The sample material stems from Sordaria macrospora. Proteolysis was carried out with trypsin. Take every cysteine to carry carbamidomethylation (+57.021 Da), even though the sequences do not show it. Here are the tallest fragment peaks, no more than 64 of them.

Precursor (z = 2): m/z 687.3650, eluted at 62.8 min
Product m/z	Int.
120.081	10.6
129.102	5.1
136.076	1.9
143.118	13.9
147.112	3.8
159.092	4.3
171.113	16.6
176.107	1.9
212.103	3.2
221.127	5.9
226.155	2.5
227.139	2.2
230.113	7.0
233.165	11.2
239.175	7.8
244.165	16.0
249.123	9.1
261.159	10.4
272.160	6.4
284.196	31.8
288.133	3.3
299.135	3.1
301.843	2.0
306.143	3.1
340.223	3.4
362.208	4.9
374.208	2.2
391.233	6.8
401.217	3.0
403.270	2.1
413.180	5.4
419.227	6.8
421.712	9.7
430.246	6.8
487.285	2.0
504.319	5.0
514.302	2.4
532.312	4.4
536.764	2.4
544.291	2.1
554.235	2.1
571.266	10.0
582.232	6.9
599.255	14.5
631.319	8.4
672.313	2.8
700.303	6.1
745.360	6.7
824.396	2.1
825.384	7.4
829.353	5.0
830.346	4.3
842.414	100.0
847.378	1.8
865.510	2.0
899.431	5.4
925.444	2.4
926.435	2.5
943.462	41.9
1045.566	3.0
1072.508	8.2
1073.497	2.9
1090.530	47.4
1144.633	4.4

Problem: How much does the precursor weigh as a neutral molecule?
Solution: 1372.715 Da, where the mass equals 2 times (m/z − 1.00728).

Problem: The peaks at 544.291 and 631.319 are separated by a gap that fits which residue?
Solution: A difference of 87.028 is observed; it matches serine (S), residue mass 87.032.

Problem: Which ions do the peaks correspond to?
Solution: 842.414: y7 | 1090.530: y9 | 943.462: y8 | 284.196: b3 | 171.113: b2 | 244.165: y2 | 599.255: PNSNW internal | 143.118: a2 | 233.165: IF-28 internal | 120.081: immonium F | 261.159: IF internal | 421.712: y7^2 | 249.123: FT internal | 631.319: y5 | 825.384: y7-17 | 430.246: y3 | 745.360: y6 | 221.127: FT-28 internal | 413.180: PNSN internal | 129.102: y1-18 | 504.319: a5 | 362.208: IFT internal | 532.312: b5 | 159.092: immonium W | 147.112: y1 | 212.103: PN internal | 299.135: PNS internal | 1073.497: y9-17 | 926.435: y8-17 | 226.155: y2-18 | 514.302: b5-18 | 925.444: y8-18 | 536.764: y9-18^2 | 227.139: y2-17 | 544.291: y4 | 824.396: y7-18

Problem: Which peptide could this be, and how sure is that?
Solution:
#1 GLIFTPNSNWPK (99%)

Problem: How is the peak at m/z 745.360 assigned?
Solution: For m/z 745.360, the assignment is y6: the last 6 residues (NSNWPK), charge 1+.

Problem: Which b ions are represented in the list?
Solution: b2, b3 and b5.